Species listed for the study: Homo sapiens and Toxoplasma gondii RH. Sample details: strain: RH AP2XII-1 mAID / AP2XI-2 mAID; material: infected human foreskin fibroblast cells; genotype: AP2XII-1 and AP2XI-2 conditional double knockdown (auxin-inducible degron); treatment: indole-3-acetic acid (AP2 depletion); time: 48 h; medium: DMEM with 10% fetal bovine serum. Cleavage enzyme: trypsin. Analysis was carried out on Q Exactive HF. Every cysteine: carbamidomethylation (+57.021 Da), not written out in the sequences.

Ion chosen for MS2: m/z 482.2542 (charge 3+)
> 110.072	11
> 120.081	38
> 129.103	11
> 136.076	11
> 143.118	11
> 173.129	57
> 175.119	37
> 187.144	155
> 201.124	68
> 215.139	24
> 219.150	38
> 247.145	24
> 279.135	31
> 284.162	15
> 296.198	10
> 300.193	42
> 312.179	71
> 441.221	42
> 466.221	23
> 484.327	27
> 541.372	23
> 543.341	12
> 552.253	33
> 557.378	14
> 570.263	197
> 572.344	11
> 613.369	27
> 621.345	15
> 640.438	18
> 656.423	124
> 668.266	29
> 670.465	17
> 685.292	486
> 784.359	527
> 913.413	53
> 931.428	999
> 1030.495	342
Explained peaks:
110.072: immonium H
120.081: immonium F
173.129: int(LS-CO)
175.119: y1
187.144: a2
201.124: int(LS)
215.139: b2
219.150: int(VF-CO)
247.145: int(VF)
284.162: b3-H2O
300.193: int(SLV)
312.179: y2
441.221: y3
466.221: y7++
552.253: y4-H2O
570.263: y4
668.266: y5-NH3
685.292: y5
784.359: y6
913.413: y7-H2O
931.428: y7
1030.495: y8
ID: TLSLVFVDEEHR 0.99
PTMs: none | Formula: C64H101N17O21 | Theoretical neutral mass: 1443.7358 Da | Precursor mass error: +3.4 ppm | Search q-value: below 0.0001 | Neutral mass: 1443.741 Da | Residues the ladder does not order: T1-L2, S3-L4